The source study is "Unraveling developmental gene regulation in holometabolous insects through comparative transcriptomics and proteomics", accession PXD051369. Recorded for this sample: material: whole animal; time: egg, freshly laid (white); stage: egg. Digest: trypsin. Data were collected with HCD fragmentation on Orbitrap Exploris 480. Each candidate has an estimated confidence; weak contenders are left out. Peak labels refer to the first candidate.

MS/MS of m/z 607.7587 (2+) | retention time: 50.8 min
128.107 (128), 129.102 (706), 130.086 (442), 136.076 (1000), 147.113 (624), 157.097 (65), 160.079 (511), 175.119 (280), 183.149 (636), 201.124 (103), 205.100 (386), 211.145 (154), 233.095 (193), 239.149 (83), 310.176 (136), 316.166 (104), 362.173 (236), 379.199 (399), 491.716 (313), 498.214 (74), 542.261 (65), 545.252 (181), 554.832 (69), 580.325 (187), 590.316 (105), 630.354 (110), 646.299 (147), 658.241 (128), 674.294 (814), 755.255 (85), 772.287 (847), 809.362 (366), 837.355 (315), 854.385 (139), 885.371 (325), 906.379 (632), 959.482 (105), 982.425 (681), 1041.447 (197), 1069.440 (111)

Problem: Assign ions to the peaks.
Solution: 136.076 -> immonium Y; 175.119 -> y1; 205.100 -> a2; 233.095 -> b2; 491.716 -> y7^2+; 498.214 -> y3; 658.241 -> y4; 755.255 -> y5-NH3; 772.287 -> y5; 885.371 -> y6; 982.425 -> y7

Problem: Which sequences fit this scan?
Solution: MTPINC[Carbamidomethyl]YC[Carbamidomethyl]R
Probability correct: 99%

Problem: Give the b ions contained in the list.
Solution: b2.